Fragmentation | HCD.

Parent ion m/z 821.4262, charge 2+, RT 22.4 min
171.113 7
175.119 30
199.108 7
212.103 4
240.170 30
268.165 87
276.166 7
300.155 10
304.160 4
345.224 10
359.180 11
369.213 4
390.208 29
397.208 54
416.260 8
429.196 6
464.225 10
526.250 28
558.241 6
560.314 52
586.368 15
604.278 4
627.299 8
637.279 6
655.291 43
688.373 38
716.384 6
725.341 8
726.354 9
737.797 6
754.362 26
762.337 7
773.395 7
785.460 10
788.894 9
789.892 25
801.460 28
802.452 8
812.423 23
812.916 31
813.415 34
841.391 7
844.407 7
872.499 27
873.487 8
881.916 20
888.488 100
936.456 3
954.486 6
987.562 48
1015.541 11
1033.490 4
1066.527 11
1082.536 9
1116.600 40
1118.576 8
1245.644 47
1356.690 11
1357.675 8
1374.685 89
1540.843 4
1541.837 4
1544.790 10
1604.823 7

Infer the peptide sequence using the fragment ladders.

Since the precursor at m/z 821.4262 has charge 2+, its neutral mass is 1640.838 Da.

The y series is read from the C-terminus and starts from water plus a proton (19.018):
y1 175.119: +156.101 = R
y2 276.166: +101.047 = T
y3 390.208: +114.042 = N
y5 560.314: +170.106 = a gap that may be A + V, or G + L/I (this step gives no order)
y6 688.373: +128.059 = Q
y7 801.460: +113.087 = L/I
y8 888.488: +87.028 = S
y9 987.562: +99.074 = V
y10 1116.600: +129.038 = E
y11 1245.644: +129.044 = E
y12 1374.685: +129.041 = E
MH+ minus the last y ion: 267.16 = an open gap

From a start of one proton (1.007), the b ions read from the N-terminal end:
b? 268.165: +267.158 = an open gap
b? 397.208: +129.043 = E
b? 526.250: +129.042 = E
b? 655.291: +129.041 = E
b? 754.362: +99.071 = V
b? 841.391: +87.029 = S
b? 954.486: +113.095 = L/I
b? 1082.536: +128.050 = Q

These steps get as far as <267.158>EEEVSLQ<170.106>NTR, leaving the gaps open. Read L as L or I.

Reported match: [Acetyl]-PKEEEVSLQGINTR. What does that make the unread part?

[Acetyl]-PK accounts for the 267.158 gap (calc. 267.158).
GI accounts for the 170.106 gap (calc. 170.106).
The whole peptide comes to 1640.837 Da, against 1640.838 measured.

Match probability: 0.95
Matched peaks:
y8	888.488
y12	1374.685
b2	268.165
b3	397.208
y5	560.314
y9	987.562
y11	1245.644
b5	655.291
y10	1116.600
y6	688.373
precursor-NH3++ isotope	813.415
precursor-NH3++	812.916
a2	240.170
y1	175.119
y3	390.208
y7	801.460
b4	526.250
b6	754.362
precursor-H2O++	812.423
b9	1082.536
a5	627.299
b7	841.391
y2	276.166
int(GI)	171.113
b5-H2O	637.279
b8	954.486
a3	369.213